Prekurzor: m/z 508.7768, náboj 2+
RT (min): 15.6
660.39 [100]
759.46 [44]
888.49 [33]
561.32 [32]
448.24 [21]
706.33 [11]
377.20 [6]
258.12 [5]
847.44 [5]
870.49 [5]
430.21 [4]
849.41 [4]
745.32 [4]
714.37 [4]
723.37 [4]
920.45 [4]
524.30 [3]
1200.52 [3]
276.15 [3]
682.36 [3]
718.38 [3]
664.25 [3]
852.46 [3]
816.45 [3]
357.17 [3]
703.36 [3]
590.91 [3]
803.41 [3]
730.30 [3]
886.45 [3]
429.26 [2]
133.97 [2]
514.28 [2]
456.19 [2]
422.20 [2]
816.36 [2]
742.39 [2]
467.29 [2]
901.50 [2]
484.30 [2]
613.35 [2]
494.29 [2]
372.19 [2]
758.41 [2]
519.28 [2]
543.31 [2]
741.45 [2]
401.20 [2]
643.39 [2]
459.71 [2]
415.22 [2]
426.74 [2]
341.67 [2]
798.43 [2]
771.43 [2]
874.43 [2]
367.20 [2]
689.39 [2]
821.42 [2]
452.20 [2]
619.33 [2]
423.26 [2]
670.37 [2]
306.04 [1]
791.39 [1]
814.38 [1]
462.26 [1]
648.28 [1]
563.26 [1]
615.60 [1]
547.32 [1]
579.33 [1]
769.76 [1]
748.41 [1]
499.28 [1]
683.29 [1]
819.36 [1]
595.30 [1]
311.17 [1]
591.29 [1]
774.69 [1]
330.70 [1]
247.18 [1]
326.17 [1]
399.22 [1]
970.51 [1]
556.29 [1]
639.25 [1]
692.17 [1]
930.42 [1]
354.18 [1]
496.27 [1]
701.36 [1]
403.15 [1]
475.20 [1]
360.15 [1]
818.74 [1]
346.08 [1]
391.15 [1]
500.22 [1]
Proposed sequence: GAEVVLATEK - near certain
Calculated monoisotopic mass: 1015.5550 Da
Matched intensity: 58%
Bonds covered: 7 of 9
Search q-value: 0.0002
Order taken from the database: G1-A2, E9-K10
Labelled peaks: 276.15: y_2, 330.70: y_6^2, 357.17: b_4, 377.20: y_3, 399.22: int. AEVV, 448.24: y_4, 543.31: y_5-H2O, 561.32: y_5, 660.39: y_6, 741.45: y_7-H2O, 759.46: y_7, 870.49: y_8-H2O, 888.49: y_8

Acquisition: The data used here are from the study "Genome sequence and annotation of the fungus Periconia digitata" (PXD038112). Origin (species): Periconia digitata. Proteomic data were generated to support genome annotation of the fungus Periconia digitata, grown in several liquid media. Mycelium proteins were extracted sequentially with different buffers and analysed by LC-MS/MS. Sample details: strain: Y3 (CNCM I-4278); material: mycelium. Enzymatic digestion was performed using trypsin. The peptides were measured on timsTOF Pro.